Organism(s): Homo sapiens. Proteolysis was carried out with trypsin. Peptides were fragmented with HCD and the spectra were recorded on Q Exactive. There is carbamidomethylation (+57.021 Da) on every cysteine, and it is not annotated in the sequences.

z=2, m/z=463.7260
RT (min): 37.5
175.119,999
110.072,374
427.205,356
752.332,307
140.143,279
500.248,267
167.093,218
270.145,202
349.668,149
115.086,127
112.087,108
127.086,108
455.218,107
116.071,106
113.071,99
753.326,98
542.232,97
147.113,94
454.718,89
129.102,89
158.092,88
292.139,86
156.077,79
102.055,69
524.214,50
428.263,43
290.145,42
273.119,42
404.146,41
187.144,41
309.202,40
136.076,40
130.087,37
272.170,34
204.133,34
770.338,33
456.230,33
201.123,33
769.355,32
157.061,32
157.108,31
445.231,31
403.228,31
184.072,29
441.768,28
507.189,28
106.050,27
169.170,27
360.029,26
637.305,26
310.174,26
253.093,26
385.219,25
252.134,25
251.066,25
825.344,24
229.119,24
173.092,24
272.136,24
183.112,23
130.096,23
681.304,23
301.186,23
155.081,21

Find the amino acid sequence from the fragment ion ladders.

The precursor m/z of 463.7260 at charge 2+ translates to a neutral mass of 925.437 Da.

Start at 19.018 (water plus a proton) and follow the y series from the C-terminus:
y1 175.119: +156.101 = R
y2 290.145: +115.026 = D
y3 427.205: +137.060 = H
y4 542.232: +115.027 = D
MH+ - last y ion: 384.21 = residues not identified by this step

b ions, from the N-terminus, starting at a proton (1.007):
b2 229.119: +228.112 = possibly D + L/I, or E + V, or M + P
b3 385.219: +156.100 = R
b4 500.248: +115.029 = D
b5 637.305: +137.057 = H
b6 752.332: +115.027 = D
Step from the last b ion to MH+ less water: 156.10 = R

Partial sequence: (228.112 Da)RDHDR.

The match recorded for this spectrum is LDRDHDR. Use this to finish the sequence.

228.112 = LD (calculated 228.111)
Its calculated mass is 925.437 Da, and the precursor gives 925.437.

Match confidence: near certain
Annotated peaks: 110.072 imm(H), 112.087 imm(R-NH3), 157.108 y1-H2O, 158.092 y1-NH3, 175.119 y1, 201.123 a2, 229.119 b2, 253.093 internal DH, 272.136 y2-H2O, 273.119 y2-NH3, 290.145 y2, 349.668 y5++, 385.219 b3, 427.205 y3, 454.718 prec-H2O++, 500.248 b4, 542.232 y4, 637.305 b5, 681.304 y5-NH3, 752.332 b6